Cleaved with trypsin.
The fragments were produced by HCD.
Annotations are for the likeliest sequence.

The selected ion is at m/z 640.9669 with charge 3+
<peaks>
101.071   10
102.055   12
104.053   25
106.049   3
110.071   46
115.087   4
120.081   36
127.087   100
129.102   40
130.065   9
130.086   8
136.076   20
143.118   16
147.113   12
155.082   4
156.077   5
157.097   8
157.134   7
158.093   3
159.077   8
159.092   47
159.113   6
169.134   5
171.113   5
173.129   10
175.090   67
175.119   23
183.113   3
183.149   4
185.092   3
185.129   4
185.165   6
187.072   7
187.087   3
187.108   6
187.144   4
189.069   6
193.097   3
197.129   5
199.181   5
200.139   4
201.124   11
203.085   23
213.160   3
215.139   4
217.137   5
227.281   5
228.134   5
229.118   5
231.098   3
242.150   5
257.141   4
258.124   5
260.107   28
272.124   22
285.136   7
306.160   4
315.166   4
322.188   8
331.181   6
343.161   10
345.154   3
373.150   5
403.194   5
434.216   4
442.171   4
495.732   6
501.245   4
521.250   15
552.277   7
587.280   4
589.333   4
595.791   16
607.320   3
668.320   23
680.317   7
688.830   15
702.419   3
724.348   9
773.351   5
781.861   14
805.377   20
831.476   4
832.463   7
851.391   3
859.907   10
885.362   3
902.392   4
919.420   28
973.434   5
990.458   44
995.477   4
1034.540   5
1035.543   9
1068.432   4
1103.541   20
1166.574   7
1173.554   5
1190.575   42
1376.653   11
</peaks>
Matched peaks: 175.119: y1 | 306.160: y2 | 434.216: y3 | 521.250: y4 | 668.320: y5 | 805.377: y6 | 403.194: y6++ | 919.420: y7 | 990.458: y8 | 495.732: y8++ | 1103.541: y9 | 552.277: y9++ | 1190.575: y10 | 595.791: y10++ | 1376.653: y11 | 688.830: y11++ | 724.348: y12++ | 781.861: y13++ | 859.907: y15++ | 203.085: b2 | 260.107: b3 | 158.093: y1-NH3 | 902.392: y7-NH3 | 973.434: y8-NH3 | 1173.554: y10-NH3 | 587.280: y10-NH3++ | 680.317: y11-NH3++ | 773.351: y13-NH3++ | 851.391: y15-NH3++ | 175.090: a2 | 129.102: internal GV-CO | 157.097: internal GV | 157.134: internal LA-CO | 159.077: internal DA-CO | 173.129: internal SL-CO | 183.113: internal SL-H2O | 185.129: internal LA | 187.072: internal DA | 189.069: internal MG | 201.124: internal SL | 257.141: internal HF-CO | 258.124: internal AW | 272.124: internal GVD | 285.136: internal HF | 343.161: internal GVDA | 345.154: internal AWS | 373.150: internal DAW | 101.071: imm. Q | 104.053: imm. M | 110.071: imm. H | 120.081: imm. F | 159.092: imm. W
Candidate: AMGVDAWSLANHFSQMR (very high, 99%)
Chemical formula: C83H125N25O24S2
Share of listed intensity explained: 68%
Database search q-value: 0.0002
Peptide ends: one end was not made by the enzyme
Residues the ladder does not order: A1-M2